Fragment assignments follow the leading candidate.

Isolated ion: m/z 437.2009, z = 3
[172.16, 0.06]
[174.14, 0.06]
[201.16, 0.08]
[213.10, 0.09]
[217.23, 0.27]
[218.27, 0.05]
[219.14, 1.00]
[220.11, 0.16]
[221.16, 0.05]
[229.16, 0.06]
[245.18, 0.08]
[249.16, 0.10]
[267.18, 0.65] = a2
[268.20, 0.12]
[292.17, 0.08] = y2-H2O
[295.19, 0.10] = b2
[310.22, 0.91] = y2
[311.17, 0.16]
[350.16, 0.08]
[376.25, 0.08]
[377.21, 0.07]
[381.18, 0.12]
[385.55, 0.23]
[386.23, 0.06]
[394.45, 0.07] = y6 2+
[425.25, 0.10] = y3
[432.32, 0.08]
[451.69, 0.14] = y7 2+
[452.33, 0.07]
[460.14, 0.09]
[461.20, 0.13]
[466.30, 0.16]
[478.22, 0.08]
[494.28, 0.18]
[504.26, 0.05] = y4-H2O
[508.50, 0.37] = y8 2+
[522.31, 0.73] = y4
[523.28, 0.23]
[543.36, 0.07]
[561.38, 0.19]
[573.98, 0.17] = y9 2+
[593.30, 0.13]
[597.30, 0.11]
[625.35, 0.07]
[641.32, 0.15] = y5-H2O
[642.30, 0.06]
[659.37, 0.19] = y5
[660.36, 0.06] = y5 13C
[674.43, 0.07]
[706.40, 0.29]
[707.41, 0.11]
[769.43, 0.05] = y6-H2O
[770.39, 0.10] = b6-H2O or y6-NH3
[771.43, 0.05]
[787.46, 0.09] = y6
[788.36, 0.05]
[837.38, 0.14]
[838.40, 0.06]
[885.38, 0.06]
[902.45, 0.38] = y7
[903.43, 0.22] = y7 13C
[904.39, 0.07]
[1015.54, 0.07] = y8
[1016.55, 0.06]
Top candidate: YMLDQHPDYK
Estimated confidence: near certain, 99%
Not ruled out: none found
Error: -0.0 ppm; Matched intensity: 46%; Backbone bonds with an ion: 8 of 9; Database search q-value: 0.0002; Precursor neutral mass: 1308.581 Da

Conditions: Sample conditions: organism: enrichment culture (Acetobacterium wieringae and Comamonas sp.); material: cells; medium: H2/bicarbonate minimal medium; treatment: no isoprene; time: 10 days. Proteins were proteolysed with trypsin. Instrument: Orbitrap Fusion Lumos, HCD. Fragments were measured at unit resolution, so match them within 0.5 m/z.